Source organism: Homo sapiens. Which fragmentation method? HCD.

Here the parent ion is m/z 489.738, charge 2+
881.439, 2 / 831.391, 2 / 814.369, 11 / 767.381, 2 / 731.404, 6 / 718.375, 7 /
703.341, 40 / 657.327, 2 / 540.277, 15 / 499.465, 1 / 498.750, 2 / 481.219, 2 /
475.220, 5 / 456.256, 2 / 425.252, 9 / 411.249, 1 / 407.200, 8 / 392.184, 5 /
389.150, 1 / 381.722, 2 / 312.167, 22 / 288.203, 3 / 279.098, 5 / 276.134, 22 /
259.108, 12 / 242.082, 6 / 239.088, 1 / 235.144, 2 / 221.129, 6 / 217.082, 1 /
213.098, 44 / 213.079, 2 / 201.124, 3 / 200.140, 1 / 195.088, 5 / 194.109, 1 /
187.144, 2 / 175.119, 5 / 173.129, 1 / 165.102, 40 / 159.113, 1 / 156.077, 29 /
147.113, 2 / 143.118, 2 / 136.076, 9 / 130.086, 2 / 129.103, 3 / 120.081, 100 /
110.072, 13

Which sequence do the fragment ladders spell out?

The 2+ precursor ion, m/z 489.738, has neutral mass 977.461 Da.

Series: y; read from: C-terminus; start: water plus a proton (19.018):
y1 156.077: +137.059 = H
y2 213.098: +57.021 = G
y3 312.167: +99.069 = V
y4 425.252: +113.085 = L/I
y5 540.277: +115.025 = D
y6 703.341: +163.064 = Y
Remainder from the last y ion to MH+: 275.13 = a gap that could be F + Q, or K + M(+15.99)

Partial sequence: [275.13]YDLVGH. Any L could be I.

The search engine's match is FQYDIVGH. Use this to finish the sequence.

275.13 = FQ (calculated 275.127)
The whole peptide comes to 977.461 Da, against 977.461 measured.

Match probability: 99%
Assignments: 156.077 = y1, 213.098 = y2, 312.167 = y3, 425.252 = y4, 540.277 = y5, 703.341 = y6, 276.134 = b2, 195.088 = y2-H2O, 814.369 = y7-NH3, 407.200 = y7-H2O++, 259.108 = b2-NH3, 279.098 = internal YD, 392.184 = internal YDI, 110.072 = H immonium, 120.081 = F immonium, 136.076 = Y immonium